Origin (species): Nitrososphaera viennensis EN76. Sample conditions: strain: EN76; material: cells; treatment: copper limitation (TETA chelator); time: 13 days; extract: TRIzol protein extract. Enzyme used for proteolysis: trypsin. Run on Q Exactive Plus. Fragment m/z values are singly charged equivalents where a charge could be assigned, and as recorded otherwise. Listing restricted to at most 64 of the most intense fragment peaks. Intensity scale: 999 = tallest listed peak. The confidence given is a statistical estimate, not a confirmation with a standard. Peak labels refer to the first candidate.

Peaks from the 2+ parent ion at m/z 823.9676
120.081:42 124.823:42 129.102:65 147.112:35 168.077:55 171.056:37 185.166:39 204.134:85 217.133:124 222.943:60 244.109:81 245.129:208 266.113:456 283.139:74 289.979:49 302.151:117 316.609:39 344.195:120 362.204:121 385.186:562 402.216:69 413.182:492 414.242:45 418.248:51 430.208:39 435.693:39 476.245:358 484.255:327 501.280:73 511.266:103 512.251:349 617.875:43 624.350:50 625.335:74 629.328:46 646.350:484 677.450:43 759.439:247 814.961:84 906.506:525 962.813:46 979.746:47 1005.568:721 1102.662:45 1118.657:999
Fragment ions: y(1) at 147.11; y(2) at 204.13; y(4) at 362.20; y(5) at 476.25; y(7) at 646.35; y(8) at 759.44; y(9) at 906.51; y(10) at 1005.57; y(11) at 1118.66; b(3) at 283.14; b(4) at 430.21; y(1)-H2O at 129.10; y(4)-H2O at 344.20; y(7)-NH3 at 629.33; b(2)-H2O at 168.08; b(3)-NH3 at 266.11; b(4)-NH3 at 413.18; b(5)-H2O at 511.27; b(5)-NH3 at 512.25; b(6)-H2O at 624.35; b(6)-NH3 at 625.34; a(4) at 402.22; precursor-H2O^2+ at 814.96; int PF-CO at 217.13; int PF at 245.13; int GPF at 302.15; F immonium at 120.08
Best match: QGPFVIVFLGINGTGK
Conf.: 99%
Molecular formula: C78H123N19O20
Theoretical neutral mass: 1645.9192 Da
Mass error: +0.9 ppm
Matched intensity: 79%
Backbone bonds with an ion: 11 of 15
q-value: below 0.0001
Protein's organism: Nitrososphaera viennensis